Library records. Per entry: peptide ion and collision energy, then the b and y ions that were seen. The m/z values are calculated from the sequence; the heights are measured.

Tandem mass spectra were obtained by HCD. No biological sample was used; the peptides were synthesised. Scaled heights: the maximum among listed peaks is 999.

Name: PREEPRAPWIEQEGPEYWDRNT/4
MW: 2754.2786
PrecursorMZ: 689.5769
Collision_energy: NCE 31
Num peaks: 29
120.066 260 y1
254.161 20 b2
346.162 20 y5^2+
383.204 20 b3
390.210 120 y3
427.693 60 y6^2+
454.570 20 b11^3+
505.237 320 y4
512.246 130 b4
540.271 50 b13^3+
540.741 290 y8^2+
560.288 250 b9^2+
569.252 40 y9^2+
616.830 559 b10^2+
681.352 589 b11^2+
691.316 589 y5
745.381 529 b12^2+
765.400 20 b6
809.902 500 b13^2+
838.413 999 b14^2+
841.400 60 b20^3+
854.379 430 y6
879.414 50 b21^3+
951.461 420 b16^2+
983.422 130 y7
1032.992 80 b17^2+
1080.474 150 y8
1137.496 110 y9
1266.539 40 y10

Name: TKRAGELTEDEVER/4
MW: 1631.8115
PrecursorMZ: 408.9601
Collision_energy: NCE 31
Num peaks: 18
175.119 529 y1
202.119 60 y3^2+
304.162 999 y2
322.180 170 b6^2+
378.722 240 b7^2+
386.251 30 b3
403.230 859 y3
429.246 210 b8^2+
493.767 140 b9^2+
532.273 220 y4
551.280 440 b10^2+
588.773 20 y10^2+
615.802 50 b11^2+
643.352 180 b6
647.299 180 y5
756.436 150 b7
776.342 20 y6
857.484 30 b8

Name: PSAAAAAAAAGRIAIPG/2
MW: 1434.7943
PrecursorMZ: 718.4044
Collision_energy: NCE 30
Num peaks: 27
173.092 999 y2
185.092 100 b2
256.129 200 b3
286.176 80 y3
327.166 310 b4
398.203 220 b5
469.241 210 b6
483.759 180 b12^2+
540.301 350 b13^2+
575.820 480 b14^2+
611.315 100 b8
632.362 60 b15^2+
680.888 30 b16^2+
682.352 60 b9
683.420 120 y7
754.457 150 y8
825.494 260 y9
896.531 340 y10
966.512 40 b12
967.568 340 y11
1038.605 260 y12
1109.643 170 y13
1150.633 180 b14
1180.680 100 y14
1251.717 40 y15
1263.717 529 b15
1338.749 40 y16

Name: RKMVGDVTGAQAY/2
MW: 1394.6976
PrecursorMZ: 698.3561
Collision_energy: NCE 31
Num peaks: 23
182.081 589 y1
253.118 370 y2
285.203 40 b2
344.184 50 b6^2+
381.177 90 y3
393.718 40 b7^2+
416.244 80 b3
444.242 130 b8^2+
452.214 20 y4
472.753 280 b9^2+
508.271 519 b10^2+
515.312 160 b4
572.301 999 b11^2+
607.819 529 b12^2+
610.283 40 y6
620.306 20 y12^2+
687.361 609 b6
786.429 350 b7
887.477 340 b8
944.498 270 b9
1015.535 849 b10
1143.594 360 b11
1214.631 70 b12

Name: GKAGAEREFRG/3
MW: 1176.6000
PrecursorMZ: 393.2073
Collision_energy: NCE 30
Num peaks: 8
186.124 60 b2
257.161 10 b3
332.680 40 y5^2+
379.209 50 y3
432.720 20 y7^2+
461.230 180 y8^2+
496.749 999 y9^2+
508.251 30 y4

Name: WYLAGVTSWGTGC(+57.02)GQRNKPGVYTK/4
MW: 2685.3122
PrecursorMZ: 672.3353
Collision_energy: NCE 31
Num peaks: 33
147.113 96 y1
248.160 53 y2
350.150 266 b2
411.224 74 y3
463.234 85 b3
510.292 21 y4
522.600 21 y14^3+
534.271 42 b4
541.607 32 y15^3+
567.314 32 y5
591.293 53 b5
603.634 53 y16^3+
624.346 42 y11^2+
632.644 32 y17^3+
664.366 202 y6
666.327 74 y18^3+
690.361 74 b6
699.350 32 y19^3+
704.362 64 y12^2+
718.357 21 y20^3+
726.350 32 b20^3+
732.872 159 y13^2+
783.396 159 y14^2+
791.409 53 b7
811.907 999 y15^2+
878.441 96 b8
904.947 330 y16^2+
948.463 308 y17^2+
998.987 287 y18^2+
1048.521 32 y19^2+
1077.031 85 y20^2+
1112.550 96 y21^2+
1247.686 21 y11

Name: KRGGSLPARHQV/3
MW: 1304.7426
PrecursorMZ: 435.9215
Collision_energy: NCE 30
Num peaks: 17
118.086 110 y1
243.643 60 b5^2+
246.145 40 y2
300.185 300 b6^2+
348.711 50 b7^2+
354.201 869 y6^2+
383.204 30 y3
399.246 70 b4
462.280 490 b9^2+
486.278 170 b5
511.281 40 y10^2+
530.810 849 b10^2+
539.305 120 y4
594.839 270 b11^2+
599.362 529 b6
610.342 290 y5
707.395 999 y6

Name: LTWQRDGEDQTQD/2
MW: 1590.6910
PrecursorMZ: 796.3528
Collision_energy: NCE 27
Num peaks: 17
215.139 666 b2
262.103 999 y2
363.151 666 y3
401.218 200 b3
615.281 200 b10^2+
665.805 533 b11^2+
685.378 333 b5
689.287 666 y11^2+
729.834 466 b12^2+
800.405 200 b6
986.469 666 b8
1063.429 333 y9
1101.496 866 b9
1191.487 266 y10
1229.555 932 b10
1330.602 932 b11
1377.567 666 y11

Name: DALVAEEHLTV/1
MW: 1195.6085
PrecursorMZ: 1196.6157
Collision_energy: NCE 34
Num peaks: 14
187.071 110 b2
300.155 739 b3
399.224 539 b4
469.277 440 y4
470.261 320 b5
598.320 130 y5
599.304 380 b6
727.362 90 y6
728.346 400 b7
798.399 130 y7
865.405 999 b8
978.489 549 b9
1079.537 180 b10
1081.589 50 y10

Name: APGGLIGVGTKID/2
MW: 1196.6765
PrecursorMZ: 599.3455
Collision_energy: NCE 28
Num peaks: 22
134.045 110 y1
169.097 170 b2
226.119 40 b3
247.129 190 y2
283.140 120 b4
375.224 110 y3
396.224 350 b5
476.271 90 y4
509.308 310 b6
532.827 639 b12^2+
563.827 999 y12^2+
566.330 40 b7
632.361 60 y6
665.398 160 b8
689.383 609 y7
722.420 40 b9
802.467 390 y8
823.467 150 b10
915.551 50 y9
951.562 200 b11
972.572 90 y10
1029.594 270 y11